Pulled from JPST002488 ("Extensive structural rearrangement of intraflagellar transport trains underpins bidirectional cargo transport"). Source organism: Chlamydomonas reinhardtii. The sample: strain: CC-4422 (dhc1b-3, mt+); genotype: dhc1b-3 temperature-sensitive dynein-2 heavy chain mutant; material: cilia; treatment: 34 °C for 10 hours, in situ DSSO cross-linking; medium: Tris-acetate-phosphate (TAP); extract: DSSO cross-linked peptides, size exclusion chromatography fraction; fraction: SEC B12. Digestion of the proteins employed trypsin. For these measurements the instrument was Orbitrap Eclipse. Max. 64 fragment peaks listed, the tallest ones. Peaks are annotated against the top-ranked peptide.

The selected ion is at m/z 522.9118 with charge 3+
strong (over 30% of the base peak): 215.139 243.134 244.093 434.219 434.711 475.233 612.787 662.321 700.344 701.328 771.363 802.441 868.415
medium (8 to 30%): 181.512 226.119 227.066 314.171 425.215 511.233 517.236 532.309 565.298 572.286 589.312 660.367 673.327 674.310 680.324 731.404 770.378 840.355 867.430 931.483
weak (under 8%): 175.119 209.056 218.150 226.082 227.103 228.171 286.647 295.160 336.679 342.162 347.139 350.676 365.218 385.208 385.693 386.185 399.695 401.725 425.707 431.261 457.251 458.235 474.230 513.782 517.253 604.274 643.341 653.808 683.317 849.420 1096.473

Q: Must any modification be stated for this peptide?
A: Yes, it carries carbamidomethylation on C7.

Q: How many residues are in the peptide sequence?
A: It contains 13 residues.

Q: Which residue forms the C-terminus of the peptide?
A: Lysine, i.e. K.

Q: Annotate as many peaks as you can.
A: 662.32 is y11²⁺, 244.09 is b2, 612.79 is y10²⁺, 680.32 is y6, 227.07 is b2-NH3, 565.30 is y5, 517.24 is precursor-NH3³⁺, 840.36 is y7, 218.15 is y2, 365.22 is y3, 653.81 is y11-NH3²⁺, 1096.47 is y9, 604.27 is y10-NH3²⁺, 226.08 is b2-H2O

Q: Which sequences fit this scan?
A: DQVKQQC(+57.02)DAEFAK, 0.99

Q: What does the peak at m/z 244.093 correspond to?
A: The m/z 244.093 peak is b2, meaning the first 2 residues (DQ), charge 1+.

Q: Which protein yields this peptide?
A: Uncharacterized protein (CHLRE_14g617250v5, A8HNU2), residues 98 to 110.

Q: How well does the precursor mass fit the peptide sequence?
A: The theoretical value, m/z 522.9121, yields a relative error of -0.5 ppm.